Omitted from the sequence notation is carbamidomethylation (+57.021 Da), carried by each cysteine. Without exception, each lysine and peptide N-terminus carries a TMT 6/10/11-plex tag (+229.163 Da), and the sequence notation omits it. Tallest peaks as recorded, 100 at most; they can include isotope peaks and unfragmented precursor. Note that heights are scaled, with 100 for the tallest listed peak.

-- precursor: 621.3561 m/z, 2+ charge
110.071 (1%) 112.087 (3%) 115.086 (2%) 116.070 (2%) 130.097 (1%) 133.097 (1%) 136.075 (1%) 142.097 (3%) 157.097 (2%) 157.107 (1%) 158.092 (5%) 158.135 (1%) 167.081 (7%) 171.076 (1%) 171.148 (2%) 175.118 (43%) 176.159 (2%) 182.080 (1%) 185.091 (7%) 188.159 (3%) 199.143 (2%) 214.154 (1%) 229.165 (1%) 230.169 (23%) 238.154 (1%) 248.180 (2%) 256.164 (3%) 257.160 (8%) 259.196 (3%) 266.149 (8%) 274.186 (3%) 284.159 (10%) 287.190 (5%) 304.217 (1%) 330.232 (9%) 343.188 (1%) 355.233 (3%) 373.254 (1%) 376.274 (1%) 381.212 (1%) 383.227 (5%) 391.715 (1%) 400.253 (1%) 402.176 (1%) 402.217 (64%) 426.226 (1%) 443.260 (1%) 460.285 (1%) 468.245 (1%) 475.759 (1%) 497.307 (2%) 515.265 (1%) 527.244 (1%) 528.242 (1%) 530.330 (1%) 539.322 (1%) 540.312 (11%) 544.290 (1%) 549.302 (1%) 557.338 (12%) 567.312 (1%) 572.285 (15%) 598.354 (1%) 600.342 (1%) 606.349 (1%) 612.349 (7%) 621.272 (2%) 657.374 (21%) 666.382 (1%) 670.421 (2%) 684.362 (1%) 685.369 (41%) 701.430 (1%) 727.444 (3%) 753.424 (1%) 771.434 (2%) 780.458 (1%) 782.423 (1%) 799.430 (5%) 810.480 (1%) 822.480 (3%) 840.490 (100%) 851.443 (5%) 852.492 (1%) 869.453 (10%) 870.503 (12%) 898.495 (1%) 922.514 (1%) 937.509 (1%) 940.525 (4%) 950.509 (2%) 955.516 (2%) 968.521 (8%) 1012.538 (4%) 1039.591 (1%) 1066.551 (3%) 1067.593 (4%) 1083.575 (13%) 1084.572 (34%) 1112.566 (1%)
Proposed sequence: GDP(+15.99)GIPSVVR [90%]
Modifications: oxidation on P3
Mass error: -0.2 ppm
Share of listed intensity explained: 76%
Backbone bonds with an ion: 9 of 9
Protein match: Collagen IV NC1 domain-containing protein (NEMVEDRAFT_v1g221793, A7T3G2)
Neutral mass: 1240.698 Da
Peak assignments: [(112.087, "imm. R-NH3"), (157.097, "PS-CO internal"), (157.107, "y1-H2O"), (158.092, "y1-NH3"), (167.081, "PS-H2O internal"), (171.076, "P(+15.99)G internal"), (171.148, "VV-CO internal"), (175.118, "y1"), (185.091, "PS internal"), (199.143, "VV internal"), (230.169, "intact tag"), (257.160, "y2-NH3"), (259.196, "a1"), (274.186, "y2"), (284.159, "P(+15.99)GI internal"), (287.190, "b1"), (373.254, "y3"), (381.212, "P(+15.99)GIP internal"), (383.227, "PSVV internal"), (402.217, "b2"), (443.260, "y4-NH3"), (460.285, "y4"), (468.245, "P(+15.99)GIPS internal"), (515.265, "b3"), (539.322, "y5-H2O"), (540.312, "y5-NH3"), (544.290, "a4"), (557.338, "y5"), (567.312, "P(+15.99)GIPSV internal"), (572.285, "b4"), (612.349, "prec-H2O^2+"), (657.374, "a5"), (670.421, "y6"), (685.369, "b5"), (727.444, "y7"), (782.423, "b6"), (822.480, "y8-H2O"), (840.490, "y8"), (851.443, "b7-H2O"), (869.453, "b7"), (937.509, "y9-H2O"), (940.525, "a8"), (950.509, "b8-H2O"), (955.516, "y9"), (968.521, "b8"), (1039.591, "a9"), (1067.593, "b9")]

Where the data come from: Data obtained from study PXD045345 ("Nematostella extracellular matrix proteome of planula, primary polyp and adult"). Sample organism: Nematostella vectensis. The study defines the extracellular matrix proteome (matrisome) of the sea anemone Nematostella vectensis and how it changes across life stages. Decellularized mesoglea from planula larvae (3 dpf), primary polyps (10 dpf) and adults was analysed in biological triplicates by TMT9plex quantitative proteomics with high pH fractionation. Experimental condition: material: decellularized mesoglea (extracellular matrix). Proteins were subjected to digestion with trypsin. Run on Q Exactive.